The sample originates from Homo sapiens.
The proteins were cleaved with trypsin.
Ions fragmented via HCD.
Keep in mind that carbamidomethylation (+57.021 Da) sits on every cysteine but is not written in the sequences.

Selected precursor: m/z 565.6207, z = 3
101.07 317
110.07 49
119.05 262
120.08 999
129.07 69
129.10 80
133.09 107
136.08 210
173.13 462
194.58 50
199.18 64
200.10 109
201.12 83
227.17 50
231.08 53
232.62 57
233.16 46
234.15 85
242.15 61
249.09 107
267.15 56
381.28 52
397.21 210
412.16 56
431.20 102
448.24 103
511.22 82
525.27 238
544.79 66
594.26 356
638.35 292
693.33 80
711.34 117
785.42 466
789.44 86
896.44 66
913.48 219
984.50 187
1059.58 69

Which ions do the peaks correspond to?
- 234.15: y2 +SK
- 397.21: y3 +Y
- 525.27: y4 +Q
- 638.35: y5 +L
- 785.42: y6 +F
- 913.48: y7 +Q
- 201.12: b2 +SI
- 711.34: b6
- 129.10: y1-H2O
- 896.44: y7-NH3
- 448.24: y7-H2O^2
- 431.20: b4-H2O
- 594.26: b5-H2O
- 693.33: b6-H2O
- 173.13: a2
- 200.10: internal-AQ
- 231.08: internal-M[Oxidation]T-H2O
- 242.15: internal-LQ
- 249.09: internal-M[Oxidation]T
- 412.16: internal-M[Oxidation]TY
- 511.22: internal-M[Oxidation]TYV
- 101.07: imm Q
- 120.08: imm F
- 136.08: imm Y

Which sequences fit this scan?
SIM[Oxidation]TYVAQFLQYSK [99%]

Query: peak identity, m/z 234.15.
At m/z 234.15 the ion is y2, which denotes the last 2 residues (SK), charge 1+.

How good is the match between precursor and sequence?
Theoretical m/z = 565.6201, thus error = +1.0 ppm.

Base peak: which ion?
Peak m/z 120.08 -> imm F: the immonium ion of phenylalanine.

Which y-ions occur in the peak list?
y2, y3, y4, y5, y6 and y7.